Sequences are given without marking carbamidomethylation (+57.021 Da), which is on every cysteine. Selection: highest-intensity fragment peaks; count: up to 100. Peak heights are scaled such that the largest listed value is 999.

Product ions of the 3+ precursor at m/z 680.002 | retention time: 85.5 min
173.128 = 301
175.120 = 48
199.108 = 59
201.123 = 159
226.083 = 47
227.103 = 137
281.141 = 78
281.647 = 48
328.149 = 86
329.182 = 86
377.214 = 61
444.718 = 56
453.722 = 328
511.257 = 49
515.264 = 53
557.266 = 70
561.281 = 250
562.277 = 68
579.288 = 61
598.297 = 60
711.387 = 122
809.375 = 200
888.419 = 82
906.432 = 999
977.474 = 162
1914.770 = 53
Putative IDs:
  SLQWTISSSAAPETW(+15.99)TTR (prob. 90%)
Mods: oxidation on W15
Elemental formula: C89H136N24O31
Calculated mass: 2036.9803 Da
Explained intensity: 91%
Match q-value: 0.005
Protein match: Vitellogenin (RvY_01073-1, A0A1D1UL42)
Residues: 1289-1306
Protein's organism: Ramazzottius varieornatus
Neutral mass: 2036.984 Da
Order not shown by the fragments: S1-L2, T5-A10, E13-T14
Annotation: y1 +R at 175.12, y3 +TT at 377.21, y4 +W(+15.99) at 579.29, y6 +ET at 809.38, y7 +P at 906.43, y7++ at 453.72, y8 +A at 977.47, b2 +SL at 201.12, b3 +Q at 329.18, b4 +W at 515.26, y4-H2O at 561.28, y4-H2O++ at 281.14, y7-H2O at 888.42, y7-H2O++ at 444.72, b5-H2O at 598.30, b6-H2O at 711.39, a2 at 173.13, internal PE-CO at 199.11, internal PE at 227.10, internal PET at 328.15

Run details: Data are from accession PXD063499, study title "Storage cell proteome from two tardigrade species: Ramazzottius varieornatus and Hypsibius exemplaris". Organisms in this study: Ramazzottius varieornatus and Hypsibius exemplaris. Sample conditions: material: storage cells; treatment: starved 48 h. Proteins were digested with trypsin. Setup: Orbitrap Exploris 480, HCD.